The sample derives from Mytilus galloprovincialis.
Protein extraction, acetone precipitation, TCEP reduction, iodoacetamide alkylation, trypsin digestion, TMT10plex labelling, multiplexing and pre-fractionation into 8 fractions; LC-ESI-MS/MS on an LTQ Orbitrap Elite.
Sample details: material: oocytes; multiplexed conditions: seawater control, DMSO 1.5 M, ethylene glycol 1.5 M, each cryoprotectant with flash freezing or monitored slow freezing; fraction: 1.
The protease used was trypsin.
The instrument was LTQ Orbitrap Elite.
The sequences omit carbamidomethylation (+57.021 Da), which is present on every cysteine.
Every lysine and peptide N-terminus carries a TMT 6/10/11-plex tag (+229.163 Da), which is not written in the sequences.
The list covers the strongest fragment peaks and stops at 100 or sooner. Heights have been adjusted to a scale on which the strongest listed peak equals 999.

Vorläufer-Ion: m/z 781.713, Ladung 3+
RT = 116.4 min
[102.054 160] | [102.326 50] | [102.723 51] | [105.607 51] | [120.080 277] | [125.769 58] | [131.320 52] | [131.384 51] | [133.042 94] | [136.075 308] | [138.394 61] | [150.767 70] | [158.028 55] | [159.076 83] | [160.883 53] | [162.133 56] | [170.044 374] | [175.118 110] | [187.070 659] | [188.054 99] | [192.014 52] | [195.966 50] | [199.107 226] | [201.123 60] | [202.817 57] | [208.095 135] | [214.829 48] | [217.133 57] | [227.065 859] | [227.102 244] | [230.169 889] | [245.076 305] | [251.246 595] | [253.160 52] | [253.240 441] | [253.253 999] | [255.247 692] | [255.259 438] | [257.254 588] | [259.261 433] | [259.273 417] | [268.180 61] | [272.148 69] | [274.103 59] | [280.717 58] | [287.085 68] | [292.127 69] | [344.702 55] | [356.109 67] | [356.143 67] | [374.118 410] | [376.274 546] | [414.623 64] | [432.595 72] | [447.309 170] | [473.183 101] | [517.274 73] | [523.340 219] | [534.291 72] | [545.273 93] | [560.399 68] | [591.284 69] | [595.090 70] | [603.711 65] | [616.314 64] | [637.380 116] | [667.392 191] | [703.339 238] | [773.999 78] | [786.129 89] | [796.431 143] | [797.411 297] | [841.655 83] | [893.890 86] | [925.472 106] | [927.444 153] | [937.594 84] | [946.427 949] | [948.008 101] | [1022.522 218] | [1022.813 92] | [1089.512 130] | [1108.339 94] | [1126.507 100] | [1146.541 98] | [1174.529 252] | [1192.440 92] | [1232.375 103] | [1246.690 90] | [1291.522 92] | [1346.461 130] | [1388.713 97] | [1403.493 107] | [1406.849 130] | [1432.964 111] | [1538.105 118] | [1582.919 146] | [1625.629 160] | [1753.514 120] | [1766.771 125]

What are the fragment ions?
102.05 is imm. E, 120.08 is imm. F, 136.08 is imm. Y, 230.17 is intact tag, 376.27 is y1, 447.31 is y2, 517.27 is a3, 545.27 is b3, 616.31 is b4, 667.39 is y4, 703.34 is b5, 796.43 is y5, 925.47 is y6, 946.43 is b8, 1022.52 is y7, 1146.54 is a10, 1174.53 is b10

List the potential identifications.
* EGEASAGDVEFPEEGYAK, probability 99%

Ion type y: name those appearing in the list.
y1, y2, y4, y5, y6 and y7.